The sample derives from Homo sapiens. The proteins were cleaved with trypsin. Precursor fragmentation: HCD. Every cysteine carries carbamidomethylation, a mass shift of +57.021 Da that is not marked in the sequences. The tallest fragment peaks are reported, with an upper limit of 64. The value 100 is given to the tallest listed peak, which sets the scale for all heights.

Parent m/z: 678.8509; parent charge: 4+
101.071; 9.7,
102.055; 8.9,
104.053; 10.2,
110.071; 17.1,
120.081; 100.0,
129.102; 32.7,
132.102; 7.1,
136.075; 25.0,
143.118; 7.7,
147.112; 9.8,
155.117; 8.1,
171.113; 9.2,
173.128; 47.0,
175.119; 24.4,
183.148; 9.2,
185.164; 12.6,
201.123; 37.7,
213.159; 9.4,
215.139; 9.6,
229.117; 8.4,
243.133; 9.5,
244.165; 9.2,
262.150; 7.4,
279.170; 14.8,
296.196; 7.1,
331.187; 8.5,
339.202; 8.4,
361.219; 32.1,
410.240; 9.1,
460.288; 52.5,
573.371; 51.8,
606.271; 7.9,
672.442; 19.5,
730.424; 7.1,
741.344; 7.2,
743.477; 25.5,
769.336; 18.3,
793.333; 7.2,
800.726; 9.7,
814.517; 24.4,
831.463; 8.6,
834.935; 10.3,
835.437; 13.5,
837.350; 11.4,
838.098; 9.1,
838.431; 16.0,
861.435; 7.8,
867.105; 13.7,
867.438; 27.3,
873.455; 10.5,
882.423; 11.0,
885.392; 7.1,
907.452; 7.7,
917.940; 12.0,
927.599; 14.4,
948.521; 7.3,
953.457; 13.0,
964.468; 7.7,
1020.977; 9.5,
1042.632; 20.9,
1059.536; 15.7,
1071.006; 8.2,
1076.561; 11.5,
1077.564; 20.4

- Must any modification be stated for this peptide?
  No modifications to list.

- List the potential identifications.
  LSLENCHLTEANCKDLAAVLVVSR
Estimated confidence: 99%

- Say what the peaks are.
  {"Imm-E": 102.055, "Imm-H": 110.071, "AV-28 internal": 143.118, "AV internal": 171.113, "a2": 173.128, "y1": 175.119, "VL-28 internal": 185.164, "b2": 201.123, "VL internal": 213.159, "LT internal": 215.139, "DL internal": 229.117, "LE internal": 243.133, "y2": 262.150, "b3-18": 296.196, "y3": 361.219, "y4": 460.288, "y5": 573.371, "y6": 672.442, "y7": 743.477, "y8": 814.517, "b7-17": 837.350, "y22(3+)": 838.098, "y22(3+) 13C": 838.431, "y23(3+)": 867.105, "y23(3+) 13C": 867.438, "y16(2+)": 873.455, "y9": 927.599, "b18(2+)": 1020.977, "y10": 1042.632}